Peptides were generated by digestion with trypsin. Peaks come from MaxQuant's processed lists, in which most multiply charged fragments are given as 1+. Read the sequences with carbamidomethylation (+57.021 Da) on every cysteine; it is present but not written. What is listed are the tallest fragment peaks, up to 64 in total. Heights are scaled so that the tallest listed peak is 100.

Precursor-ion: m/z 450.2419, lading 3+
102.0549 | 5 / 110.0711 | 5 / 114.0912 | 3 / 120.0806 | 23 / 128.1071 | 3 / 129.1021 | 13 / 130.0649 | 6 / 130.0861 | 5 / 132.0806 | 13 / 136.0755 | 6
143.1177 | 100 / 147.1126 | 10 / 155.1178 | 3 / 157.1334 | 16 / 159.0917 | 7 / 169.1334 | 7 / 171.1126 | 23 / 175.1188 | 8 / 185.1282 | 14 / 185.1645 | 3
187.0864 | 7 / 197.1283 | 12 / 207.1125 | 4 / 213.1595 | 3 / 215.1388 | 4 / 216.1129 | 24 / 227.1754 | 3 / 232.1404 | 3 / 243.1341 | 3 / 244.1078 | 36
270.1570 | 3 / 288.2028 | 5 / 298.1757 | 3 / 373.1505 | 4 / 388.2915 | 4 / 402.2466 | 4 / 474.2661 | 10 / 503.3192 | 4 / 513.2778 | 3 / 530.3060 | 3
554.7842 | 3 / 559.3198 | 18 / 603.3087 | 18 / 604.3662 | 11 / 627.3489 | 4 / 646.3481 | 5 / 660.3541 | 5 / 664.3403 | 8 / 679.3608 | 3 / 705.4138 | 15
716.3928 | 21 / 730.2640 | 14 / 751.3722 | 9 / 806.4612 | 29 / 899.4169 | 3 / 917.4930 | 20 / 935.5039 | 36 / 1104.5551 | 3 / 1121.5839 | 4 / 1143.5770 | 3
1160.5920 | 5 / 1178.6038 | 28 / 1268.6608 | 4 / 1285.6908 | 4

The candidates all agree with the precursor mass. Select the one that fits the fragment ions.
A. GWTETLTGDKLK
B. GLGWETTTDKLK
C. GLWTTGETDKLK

B = GLGWETTTDKLK. In terms of matched b and y ions, the counts are 5 for A, 11 for B and 7 for C.

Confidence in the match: very high
Fragment matches: y1 +K (147.1126), y3 +KL (388.2915), y4 +D (503.3192), y5 +T (604.3662), y6 +T (705.4138), y7 +T (806.4612), y8 +E (935.5039), y9 +W (1121.5839), y10 +G (1178.6038), y11²⁺ +L (646.3481), b2 +GL (171.1126), y1-H2O (129.1021), y1-NH3 (130.0861), y8-H2O (917.4930), y9-NH3 (1104.5551), y10-H2O (1160.5920), a2 (143.1177), internal GW-CO (216.1129), internal GW (244.1078), internal GWE (373.1505), imm(E) (102.0549), imm(W) (159.0917)